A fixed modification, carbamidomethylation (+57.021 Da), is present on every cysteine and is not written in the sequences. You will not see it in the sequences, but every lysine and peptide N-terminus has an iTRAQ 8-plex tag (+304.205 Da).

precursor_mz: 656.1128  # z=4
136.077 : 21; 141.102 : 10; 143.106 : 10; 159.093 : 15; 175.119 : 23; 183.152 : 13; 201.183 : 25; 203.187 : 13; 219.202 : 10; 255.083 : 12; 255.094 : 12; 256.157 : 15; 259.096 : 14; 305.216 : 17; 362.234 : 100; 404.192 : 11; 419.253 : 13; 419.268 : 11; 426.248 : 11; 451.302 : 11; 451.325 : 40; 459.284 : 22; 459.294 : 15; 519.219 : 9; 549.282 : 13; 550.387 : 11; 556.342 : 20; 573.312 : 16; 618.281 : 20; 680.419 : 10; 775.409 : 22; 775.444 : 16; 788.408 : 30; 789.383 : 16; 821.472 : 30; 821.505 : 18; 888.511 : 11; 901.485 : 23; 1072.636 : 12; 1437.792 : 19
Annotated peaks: 175.119 is y1 +R, 404.192 is y3 +ND, 519.219 is y4 +D, 618.281 is y5 +V, 901.485 is y8 +IGI, 362.234 is b1 +G, 459.284 is b2 +P, 556.342 is b3 +P, 821.472 is b6 +PPA
Interpretation: GPPPPAPLTNFVEVIGIVDNDR, probability 0.90
Calculated monoisotopic mass: 2620.4168 Da
Explained intensity: 35%
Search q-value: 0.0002
Neutral mass: 2620.422 Da

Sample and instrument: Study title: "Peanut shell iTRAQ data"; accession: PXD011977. This sample is of Arachis hypogaea origin. The sample: run type: fraction series; material: shell; extract: high-pH reversed-phase peptide fraction; itraq channels: mixed treatment conditions. The digestion used trypsin. The mass spectrometer used for acquisition was TripleTOF 5600.